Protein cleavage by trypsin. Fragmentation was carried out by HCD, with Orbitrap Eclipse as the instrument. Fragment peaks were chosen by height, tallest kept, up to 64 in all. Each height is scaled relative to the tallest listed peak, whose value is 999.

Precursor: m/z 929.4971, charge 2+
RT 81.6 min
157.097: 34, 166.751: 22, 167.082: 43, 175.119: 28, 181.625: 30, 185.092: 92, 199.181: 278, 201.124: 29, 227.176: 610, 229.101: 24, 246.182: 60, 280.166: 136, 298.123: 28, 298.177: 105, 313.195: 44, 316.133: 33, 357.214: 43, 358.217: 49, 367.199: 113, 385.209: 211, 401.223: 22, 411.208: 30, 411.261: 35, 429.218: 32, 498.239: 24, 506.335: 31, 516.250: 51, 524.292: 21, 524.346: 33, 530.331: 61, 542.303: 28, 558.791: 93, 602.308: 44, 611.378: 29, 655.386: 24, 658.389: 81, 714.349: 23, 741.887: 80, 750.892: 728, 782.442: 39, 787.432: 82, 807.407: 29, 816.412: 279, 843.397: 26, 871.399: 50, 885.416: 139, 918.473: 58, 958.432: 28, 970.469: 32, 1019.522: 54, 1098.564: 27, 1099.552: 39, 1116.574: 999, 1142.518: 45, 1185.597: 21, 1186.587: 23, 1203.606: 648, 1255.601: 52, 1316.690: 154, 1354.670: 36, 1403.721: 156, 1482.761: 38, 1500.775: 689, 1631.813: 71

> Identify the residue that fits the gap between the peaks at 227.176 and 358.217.
A gap of 131.041 fits methionine (M), residue mass 131.040.

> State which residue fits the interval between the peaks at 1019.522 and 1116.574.
Subtraction gives 97.052, which matches the residue mass of proline (P) (97.053).

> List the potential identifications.
1. ILMPSLSPTMEQGNIVK - almost certain

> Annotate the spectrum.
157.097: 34 [internal-PS-CO], 166.751: 22 [none], 167.082: 43 [internal-PS-H2O], 175.119: 28 [none], 181.625: 30 [none], 185.092: 92 [internal-PS], 199.181: 278 [a2], 201.124: 29 [internal-SL], 227.176: 610 [b2], 229.101: 24 [internal-MP], 246.182: 60 [y2], 280.166: 136 [internal-PSL-H2O], 298.123: 28 [internal-MPS-H2O], 298.177: 105 [internal-PSL], 313.195: 44 [none], 316.133: 33 [internal-MPS], 357.214: 43 [none], 358.217: 49 [b3], 367.199: 113 [none], 385.209: 211 [internal-PSLS], 401.223: 22 [none], 411.208: 30 [none], 411.261: 35 [none], 429.218: 32 [internal-LMPS], 498.239: 24 [none], 506.335: 31 [none], 516.250: 51 [none], 524.292: 21 [b5-H2O], 524.346: 33 [none], 530.331: 61 [y5], 542.303: 28 [b5], 558.791: 93 [y10^2], 602.308: 44 [y11^2], 611.378: 29 [none], 655.386: 24 [b6], 658.389: 81 [y6], 714.349: 23 [none], 741.887: 80 [y14-H2O^2], 750.892: 728 [y14^2], 782.442: 39 [none], 787.432: 82 [y7], 807.407: 29 [y15-H2O^2], 816.412: 279 [y15^2], 843.397: 26 [none], 871.399: 50 [none], 885.416: 139 [none], 918.473: 58 [y8], 958.432: 28 [none], 970.469: 32 [none], 1019.522: 54 [y9], 1098.564: 27 [y10-H2O], 1099.552: 39 [y10-NH3], 1116.574: 999 [y10], 1142.518: 45 [none], 1185.597: 21 [y11-H2O], 1186.587: 23 [y11-NH3], 1203.606: 648 [y11], 1255.601: 52 [none], 1316.690: 154 [y12], 1354.670: 36 [none], 1403.721: 156 [y13], 1482.761: 38 [y14-H2O], 1500.775: 689 [y14], 1631.813: 71 [y15]

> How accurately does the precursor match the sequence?
With a calculated m/z of 929.4943, the error comes to +3.0 ppm.

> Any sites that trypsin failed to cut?
None.

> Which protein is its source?
Dihydrolipoamide acetyltransferase component of pyruvate dehydrogenase complex (Pdhx, A0A9J7GBZ7), residues 59 to 75; number of other genes with the same peptide: 2.

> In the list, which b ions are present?
b2, b3, b5 and b6.